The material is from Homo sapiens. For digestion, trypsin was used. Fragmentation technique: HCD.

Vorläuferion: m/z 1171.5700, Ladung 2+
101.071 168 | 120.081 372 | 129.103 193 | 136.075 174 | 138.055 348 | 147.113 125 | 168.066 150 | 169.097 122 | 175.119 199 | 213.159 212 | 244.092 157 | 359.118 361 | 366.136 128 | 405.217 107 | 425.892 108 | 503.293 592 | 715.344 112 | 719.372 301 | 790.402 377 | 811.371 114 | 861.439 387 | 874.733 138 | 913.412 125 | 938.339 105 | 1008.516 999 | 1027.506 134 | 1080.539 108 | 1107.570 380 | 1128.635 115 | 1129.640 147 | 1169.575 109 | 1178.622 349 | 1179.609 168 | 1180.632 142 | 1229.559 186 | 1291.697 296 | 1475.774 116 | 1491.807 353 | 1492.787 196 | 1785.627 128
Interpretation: DQDLN(deam)TYSLLAVFAATDGGITR (probable, 85%)
Modifications: deamidation on N5
Formula: C102H160N26O37
Precursor mass error: -7.8 ppm
Explained intensity: 60%
Taxon: Homo sapiens
Observed mass: 2341.125 Da
Order not fixed by the main ion series: D1-Q2, L4-Y7, S8-L9, T16-D17, G18-T21
Marked peaks: 101.071 imm(Q), 120.081 imm(F), 136.075 imm(Y), 175.119 y(1), 244.092 b(2), 359.118 b(3), 503.293 y(5), 719.372 y(7), 790.402 y(8), 861.439 y(9), 1008.516 y(10), 1107.570 y(11), 1178.622 y(12), 1291.697 y(13), 1491.807 y(15)